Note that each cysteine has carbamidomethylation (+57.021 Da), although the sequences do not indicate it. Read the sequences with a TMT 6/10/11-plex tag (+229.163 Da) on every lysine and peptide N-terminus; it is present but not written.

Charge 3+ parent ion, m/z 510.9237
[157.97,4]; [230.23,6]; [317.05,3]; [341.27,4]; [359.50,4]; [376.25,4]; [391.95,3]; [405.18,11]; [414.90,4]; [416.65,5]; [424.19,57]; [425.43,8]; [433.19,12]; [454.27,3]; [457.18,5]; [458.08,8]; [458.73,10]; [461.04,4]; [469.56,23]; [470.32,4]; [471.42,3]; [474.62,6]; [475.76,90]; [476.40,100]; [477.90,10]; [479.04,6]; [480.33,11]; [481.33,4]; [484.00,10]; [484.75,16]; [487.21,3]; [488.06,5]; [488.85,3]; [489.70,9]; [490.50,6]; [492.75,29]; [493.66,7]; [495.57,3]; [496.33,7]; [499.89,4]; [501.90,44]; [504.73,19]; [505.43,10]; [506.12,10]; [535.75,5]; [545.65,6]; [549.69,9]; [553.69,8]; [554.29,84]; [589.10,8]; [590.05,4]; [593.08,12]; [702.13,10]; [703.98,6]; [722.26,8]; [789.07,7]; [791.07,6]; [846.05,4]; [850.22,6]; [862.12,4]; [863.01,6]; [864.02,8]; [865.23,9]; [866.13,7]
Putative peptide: GHPCQECGK
Confidence in the match: high, 99%
PTMs: only the fixed ones | Molecular formula: C57[13C]8H105N17[15N]2O19S2 | Precursor error: +0.5 ppm | Residues the ladder does not order: G1-H2
Assigned peaks:
[157.97,4] [n/a]; [230.23,6] [n/a]; [317.05,3] [n/a]; [341.27,4] [b4^2+]; [359.50,4] [n/a]; [376.25,4] [y1]; [391.95,3] [n/a]; [405.18,11] [b5^2+]; [414.90,4] [n/a]; [416.65,5] [n/a]; [424.19,57] [b2]; [425.43,8] [n/a]; [433.19,12] [y2]; [454.27,3] [n/a]; [457.18,5] [n/a]; [458.08,8] [n/a]; [458.73,10] [n/a]; [461.04,4] [n/a]; [469.56,23] [b6^2+]; [470.32,4] [n/a]; [471.42,3] [n/a]; [474.62,6] [n/a]; [475.76,90] [n/a]; [476.40,100] [n/a]; [477.90,10] [n/a]; [479.04,6] [n/a]; [480.33,11] [n/a]; [481.33,4] [n/a]; [484.00,10] [n/a]; [484.75,16] [n/a]; [487.21,3] [n/a]; [488.06,5] [n/a]; [488.85,3] [n/a]; [489.70,9] [n/a]; [490.50,6] [n/a]; [492.75,29] [n/a]; [493.66,7] [n/a]; [495.57,3] [n/a]; [496.33,7] [n/a]; [499.89,4] [n/a]; [501.90,44] [n/a]; [504.73,19] [n/a]; [505.43,10] [n/a]; [506.12,10] [y6^2+]; [535.75,5] [n/a]; [545.65,6] [n/a]; [549.69,9] [b7^2+]; [553.69,8] [n/a]; [554.29,84] [y7^2+]; [589.10,8] [n/a]; [590.05,4] [n/a]; [593.08,12] [y3]; [702.13,10] [n/a]; [703.98,6] [n/a]; [722.26,8] [y4]; [789.07,7] [n/a]; [791.07,6] [n/a]; [846.05,4] [n/a]; [850.22,6] [y5]; [862.12,4] [n/a]; [863.01,6] [n/a]; [864.02,8] [n/a]; [865.23,9] [n/a]; [866.13,7] [n/a]

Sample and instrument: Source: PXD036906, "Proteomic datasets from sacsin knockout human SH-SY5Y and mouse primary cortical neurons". Sample source (organism): Mus musculus. Cleaved with trypsin. Fragmentation = CID. Fragments were measured at unit resolution, so match them within 0.5 m/z.